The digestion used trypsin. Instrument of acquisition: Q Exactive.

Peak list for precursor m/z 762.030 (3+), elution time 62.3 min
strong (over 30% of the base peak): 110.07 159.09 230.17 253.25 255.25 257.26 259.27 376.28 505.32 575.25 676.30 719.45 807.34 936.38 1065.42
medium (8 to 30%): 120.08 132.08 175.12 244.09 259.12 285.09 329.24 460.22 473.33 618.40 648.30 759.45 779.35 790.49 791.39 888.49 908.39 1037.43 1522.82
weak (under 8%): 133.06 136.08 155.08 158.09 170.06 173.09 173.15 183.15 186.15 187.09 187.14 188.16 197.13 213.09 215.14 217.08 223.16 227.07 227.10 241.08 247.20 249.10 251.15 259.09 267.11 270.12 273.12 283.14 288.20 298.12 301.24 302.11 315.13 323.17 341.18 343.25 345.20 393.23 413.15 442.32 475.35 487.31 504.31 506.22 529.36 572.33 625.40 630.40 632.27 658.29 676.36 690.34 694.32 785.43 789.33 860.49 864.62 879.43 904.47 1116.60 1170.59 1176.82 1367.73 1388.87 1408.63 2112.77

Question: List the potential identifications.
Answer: [TMT6plex]-DDDTMEEWDQATLEK[TMT6plex] [99%]

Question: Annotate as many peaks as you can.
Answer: Imm-W = 159.09; intact tag = 230.17; internal DQA = 315.13; b1 = 345.20; y1 = 376.28; b2 = 460.22; y2-H2O = 487.31; y2 = 505.32; b3 = 575.25; y3 = 618.40; a4 = 648.30; b4-H2O = 658.29; b4 = 676.30; y4 = 719.45; a5 = 779.35; b5-H2O = 789.33; y5 = 790.49; b5 = 807.34; a6 = 908.39; b6 = 936.38; a7 = 1037.43; b7 = 1065.42

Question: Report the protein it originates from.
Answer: C3H1-type domain-containing protein (KIW84_061898, A0A9D5A4U1, Pisum sativum), residues 129 to 143.

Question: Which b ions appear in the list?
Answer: b1, b2, b3, b4, b5, b6 and b7.

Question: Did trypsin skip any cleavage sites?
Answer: Zero.

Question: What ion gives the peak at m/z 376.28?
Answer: Identity of m/z 376.28: y1 - the last residue (K), charge 1+.